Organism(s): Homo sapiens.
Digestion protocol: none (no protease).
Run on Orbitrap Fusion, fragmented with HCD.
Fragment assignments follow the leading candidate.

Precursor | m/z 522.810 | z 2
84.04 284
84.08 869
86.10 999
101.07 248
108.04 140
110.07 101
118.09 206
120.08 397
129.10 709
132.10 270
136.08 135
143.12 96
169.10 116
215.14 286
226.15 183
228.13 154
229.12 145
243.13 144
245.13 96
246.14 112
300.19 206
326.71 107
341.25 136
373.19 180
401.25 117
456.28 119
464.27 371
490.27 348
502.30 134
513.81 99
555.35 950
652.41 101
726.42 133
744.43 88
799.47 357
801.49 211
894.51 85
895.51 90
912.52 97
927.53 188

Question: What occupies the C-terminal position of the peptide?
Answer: Residue: valine (V).

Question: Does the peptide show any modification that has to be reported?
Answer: No modifications to list.

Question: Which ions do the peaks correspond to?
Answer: {"y1+ +V": 118.09, "y2+ +Q": 246.14, "y4+ +PF": 490.27, "b3+ +KLV": 341.25, "b4+ +D": 456.28, "b5+ +V": 555.35, "b6+ +P": 652.41, "b6++": 326.71, "b7+ +F": 799.47, "b8+ +Q": 927.53, "b8++": 464.27, "y2-H2O+": 228.13, "y2-NH3+": 229.12, "parent-H2O++": 513.81, "int(PF)": 245.13, "int(PFQ)": 373.19, "imm Q-NH3": 84.04, "imm K-NH3": 84.08, "imm L/I": 86.10, "imm Q": 101.07, "imm F": 120.08}

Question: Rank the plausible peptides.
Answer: KLVDVPFQV [near certain, 99%]